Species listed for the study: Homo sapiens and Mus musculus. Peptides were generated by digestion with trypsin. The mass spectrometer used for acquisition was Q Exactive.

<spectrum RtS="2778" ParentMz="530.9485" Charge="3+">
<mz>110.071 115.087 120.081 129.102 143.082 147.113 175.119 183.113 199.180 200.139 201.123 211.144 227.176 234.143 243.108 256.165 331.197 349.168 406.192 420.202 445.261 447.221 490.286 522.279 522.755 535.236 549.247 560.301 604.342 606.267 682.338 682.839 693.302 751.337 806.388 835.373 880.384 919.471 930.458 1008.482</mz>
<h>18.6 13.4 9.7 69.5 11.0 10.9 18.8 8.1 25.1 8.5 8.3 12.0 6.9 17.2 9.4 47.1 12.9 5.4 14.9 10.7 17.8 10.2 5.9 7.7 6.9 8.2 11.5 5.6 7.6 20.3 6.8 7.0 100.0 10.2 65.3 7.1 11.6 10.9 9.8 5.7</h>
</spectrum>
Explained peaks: 175.119 y1; 349.168 y3; 420.202 y4; 549.247 y5; 751.337 y7; 880.384 y8; 1008.482 y9; 682.338 y12^2; 211.144 b2-17; 682.839 y12^2 M+1
Suggested sequence: VKNQLKETTEAACR (highly likely, 90%)
PTMs: none | Theoretical neutral mass: 1589.8195 Da | Precursor error: +2.6 ppm | Explained intensity: 15% | Cleavages seen: 8 of 13 | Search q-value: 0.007 | Protein match: Glutathione S-transferase kappa 1 (GSTK1, Q9Y2Q3) | Protein positions: 164-177 | Observed mass: 1589.824 Da | Order not fixed by the main ion series: V1-K2, N3-L5, A12-C13